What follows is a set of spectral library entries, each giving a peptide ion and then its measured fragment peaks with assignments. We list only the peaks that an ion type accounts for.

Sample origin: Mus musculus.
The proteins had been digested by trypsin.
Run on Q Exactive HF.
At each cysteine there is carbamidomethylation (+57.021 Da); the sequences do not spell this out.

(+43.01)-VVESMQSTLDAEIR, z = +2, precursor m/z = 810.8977
1) 115.087 <29%> [a1]
2) 143.082 <47%> [b1]
3) 175.119 <31%> [y1]
4) 191.085 <7%> [int SM-CO]
5) 199.072 <7%> [int ES-H2O]
6) 201.123 <8%> [int VE-CO]
7) 214.154 <5%> [a2]
8) 216.098 <2%> [int QS]
9) 217.082 <4%> [int ES]
10) 219.080 <2%> [int SM]
11) 229.118 <26%> [int VE]
12) 242.150 <55%> [b2]
13) 260.107 <6%> [int MQ]
14) 271.177 <5%> [y2-NH3]
15) 288.203 <59%> [y2]
16) 298.140 <43%> [int VES-H2O]
17) 316.113 <3%> [int DAE]
18) 316.150 <18%> [int VES]
19) 347.140 <5%> [int SMQ]
20) 371.192 <29%> [b3]
21) 417.248 <15%> [y3]
22) 440.214 <39%> [b4-H2O]
23) 458.227 <16%> [b4]
24) 488.283 <70%> [y4]
25) 507.764 <2%> [y9-H2O++]
26) 571.256 <7%> [b5-H2O]
27) 603.311 <41%> [y5]
28) 716.393 <28%> [y6]
29) 817.442 <42%> [y7]
30) 886.458 <10%> [y8-H2O]
31) 904.474 <100%> [y8]
32) 1014.531 <14%> [y9-H2O]
33) 1015.511 <38%> [y9-NH3]
34) 1032.531 <67%> [y9]
35) 1163.575 <32%> [y10]
36) 1250.606 <68%> [y11]
37) 1362.631 <10%> [y12-NH3]
38) 1379.657 <15%> [y12]
39) 1478.716 <2%> [y13]
How sure: very likely